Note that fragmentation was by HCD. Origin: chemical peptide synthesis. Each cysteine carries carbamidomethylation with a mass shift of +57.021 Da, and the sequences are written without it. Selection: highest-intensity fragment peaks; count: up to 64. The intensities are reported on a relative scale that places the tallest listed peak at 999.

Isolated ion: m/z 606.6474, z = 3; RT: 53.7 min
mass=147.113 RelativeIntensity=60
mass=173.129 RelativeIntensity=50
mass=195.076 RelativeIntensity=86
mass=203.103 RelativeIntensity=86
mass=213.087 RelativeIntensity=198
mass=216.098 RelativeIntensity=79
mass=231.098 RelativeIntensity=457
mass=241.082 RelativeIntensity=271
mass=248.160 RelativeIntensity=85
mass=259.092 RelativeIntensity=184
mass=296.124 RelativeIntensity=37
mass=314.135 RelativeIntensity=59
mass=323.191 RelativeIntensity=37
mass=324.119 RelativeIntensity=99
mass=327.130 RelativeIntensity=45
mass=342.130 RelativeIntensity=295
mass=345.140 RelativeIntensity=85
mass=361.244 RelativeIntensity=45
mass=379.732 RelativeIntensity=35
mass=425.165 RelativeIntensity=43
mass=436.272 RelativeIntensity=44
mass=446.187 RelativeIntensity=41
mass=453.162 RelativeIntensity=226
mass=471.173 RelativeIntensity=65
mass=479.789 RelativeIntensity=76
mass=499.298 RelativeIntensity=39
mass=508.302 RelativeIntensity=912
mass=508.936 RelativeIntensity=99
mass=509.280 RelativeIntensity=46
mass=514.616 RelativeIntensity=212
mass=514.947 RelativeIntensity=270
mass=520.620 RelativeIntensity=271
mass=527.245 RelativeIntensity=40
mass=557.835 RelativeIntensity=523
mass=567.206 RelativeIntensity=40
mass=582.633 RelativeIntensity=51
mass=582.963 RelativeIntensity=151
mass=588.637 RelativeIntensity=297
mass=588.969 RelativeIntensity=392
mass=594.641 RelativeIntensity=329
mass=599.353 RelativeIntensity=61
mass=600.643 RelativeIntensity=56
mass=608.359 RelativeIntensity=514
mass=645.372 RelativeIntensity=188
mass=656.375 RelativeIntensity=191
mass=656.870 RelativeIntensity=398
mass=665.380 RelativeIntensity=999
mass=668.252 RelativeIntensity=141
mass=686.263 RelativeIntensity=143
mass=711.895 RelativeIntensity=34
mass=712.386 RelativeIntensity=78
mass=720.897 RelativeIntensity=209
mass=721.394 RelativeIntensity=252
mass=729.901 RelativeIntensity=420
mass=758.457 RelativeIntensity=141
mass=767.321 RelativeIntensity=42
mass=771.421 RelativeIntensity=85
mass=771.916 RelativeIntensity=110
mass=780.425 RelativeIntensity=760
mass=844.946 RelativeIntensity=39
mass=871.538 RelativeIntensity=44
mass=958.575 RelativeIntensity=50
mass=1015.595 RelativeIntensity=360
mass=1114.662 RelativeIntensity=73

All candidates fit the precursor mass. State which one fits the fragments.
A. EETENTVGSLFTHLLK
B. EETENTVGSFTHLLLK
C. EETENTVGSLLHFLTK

Candidate C: EETENTVGSLLHFLTK. The matched b and y ions number 17 for A, 15 for B and 21 for C.

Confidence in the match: secure, 99%
Peak identities: y1 at 147.11 | y2 at 248.16 | y3 at 361.24 | y5 at 645.37 | y5^2 at 323.19 | y6 at 758.46 | y6^2 at 379.73 | y7 at 871.54 | y7^2 at 436.27 | y8 at 958.58 | y8^2 at 479.79 | y9 at 1015.60 | y9^2 at 508.30 | y10 at 1114.66 | y10^2 at 557.84 | y11^2 at 608.36 | y12^2 at 665.38 | y13^2 at 729.90 | y14^2 at 780.43 | y14^3 at 520.62 | y15^2 at 844.95 | b2 at 259.09 | y9-H2O^2 at 499.30 | y11-H2O^2 at 599.35 | y12-H2O^2 at 656.38 | y12-NH3^2 at 656.87 | y13-H2O^2 at 720.90 | y13-NH3^2 at 721.39 | y14-H2O^2 at 771.42 | y14-NH3^2 at 771.92 | b2-H2O at 241.08 | b3-H2O at 342.13 | b4-H2O at 471.17 | b6-H2O at 686.26 | a2 at 231.10 | prec-H2O^3 at 600.64 | internal NT at 216.10 | internal TEN-H2O at 327.13 | internal TEN at 345.14 | internal TENT at 446.19